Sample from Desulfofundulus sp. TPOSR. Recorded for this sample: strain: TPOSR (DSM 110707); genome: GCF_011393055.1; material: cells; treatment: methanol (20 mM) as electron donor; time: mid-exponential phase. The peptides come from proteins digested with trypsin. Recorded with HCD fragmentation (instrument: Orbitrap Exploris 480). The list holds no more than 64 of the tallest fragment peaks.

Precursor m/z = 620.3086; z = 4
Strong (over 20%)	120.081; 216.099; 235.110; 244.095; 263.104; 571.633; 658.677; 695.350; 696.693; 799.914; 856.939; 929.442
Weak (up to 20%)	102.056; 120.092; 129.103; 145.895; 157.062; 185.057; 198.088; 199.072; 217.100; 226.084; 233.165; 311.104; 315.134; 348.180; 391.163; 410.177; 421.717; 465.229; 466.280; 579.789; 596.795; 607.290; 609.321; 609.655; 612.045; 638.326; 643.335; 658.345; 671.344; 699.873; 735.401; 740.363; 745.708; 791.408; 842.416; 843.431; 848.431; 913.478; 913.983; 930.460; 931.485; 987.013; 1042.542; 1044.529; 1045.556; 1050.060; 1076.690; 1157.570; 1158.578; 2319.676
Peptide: NEFDFLNEALKDISFGGDKYR
Estimated confidence: 0.99
Modified residues: none
Formula: C112H164N28O36
Calculated mass: 2477.1863 Da
Protein: Uncharacterized protein YPO0396 (SAMN02745219_02383, A0A1M6INZ1)
Observed mass: 2477.205 Da
Peak assignments: 120.081 Imm-F, 856.939 y15++, 244.095 b2, 216.099 a2, 695.350 y6, 658.677 y17+++ iso1, 263.104 int(FD), 929.442 y8, 696.693 y18+++, 571.633 y15+++, 799.914 y14++, 235.110 int(SF), 658.345 y17+++, 913.983 y16++ iso1, 609.655 y16+++ iso1, 226.084 b2-H2O, 842.416 y7, 735.401 y13++, 643.335 y11++, 465.229 y8++, 848.431 y15-NH3++, 913.478 y16++, 102.056 Imm-E, 609.321 y16+++, 466.280 y3, 699.873 y12++, 1158.578 y10 iso1, 745.708 y19+++, 987.013 y17++, 1157.570 y10, 421.717 y7++, 217.100 int(SF-H2O), 1042.542 y9, 791.408 y14-NH3++, 638.326 y5, 1044.529 y18++, 391.163 b3, 315.134 int(NEA), 348.180 y6++